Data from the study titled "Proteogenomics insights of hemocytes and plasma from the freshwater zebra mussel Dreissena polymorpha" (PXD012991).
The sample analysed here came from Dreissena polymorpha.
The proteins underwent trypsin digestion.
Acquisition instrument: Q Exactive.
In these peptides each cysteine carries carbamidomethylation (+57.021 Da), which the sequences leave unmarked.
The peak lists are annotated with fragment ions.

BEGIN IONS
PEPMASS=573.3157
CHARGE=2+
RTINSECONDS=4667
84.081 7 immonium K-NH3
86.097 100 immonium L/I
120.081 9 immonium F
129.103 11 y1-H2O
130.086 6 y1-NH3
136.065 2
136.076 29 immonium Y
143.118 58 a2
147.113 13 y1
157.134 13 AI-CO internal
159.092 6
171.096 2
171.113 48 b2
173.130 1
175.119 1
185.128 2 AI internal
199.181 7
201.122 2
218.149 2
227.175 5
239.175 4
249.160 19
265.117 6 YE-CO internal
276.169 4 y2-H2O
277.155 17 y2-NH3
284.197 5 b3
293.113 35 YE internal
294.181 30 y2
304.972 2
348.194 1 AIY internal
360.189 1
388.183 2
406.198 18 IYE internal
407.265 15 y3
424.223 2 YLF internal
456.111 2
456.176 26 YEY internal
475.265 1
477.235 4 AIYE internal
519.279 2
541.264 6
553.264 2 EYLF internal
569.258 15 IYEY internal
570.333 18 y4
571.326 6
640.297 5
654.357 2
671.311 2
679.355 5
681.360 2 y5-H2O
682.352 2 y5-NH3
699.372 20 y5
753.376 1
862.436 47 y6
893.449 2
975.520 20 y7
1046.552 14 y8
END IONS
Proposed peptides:
* VAIYEYLFK (prob. 0.99)
Modified residues: none; Formula: C58H84N10O14; Monoisotopic mass: 1144.6168 Da; Error: -0.0 ppm; Backbone bonds with an ion: 8 of 8; Protein match: Plectin/eS10 N-terminal domain-containing protein (DPMN_001113, A0A9D4MJB4); Species: Dreissena polymorpha; Neutral mass: 1144.617 Da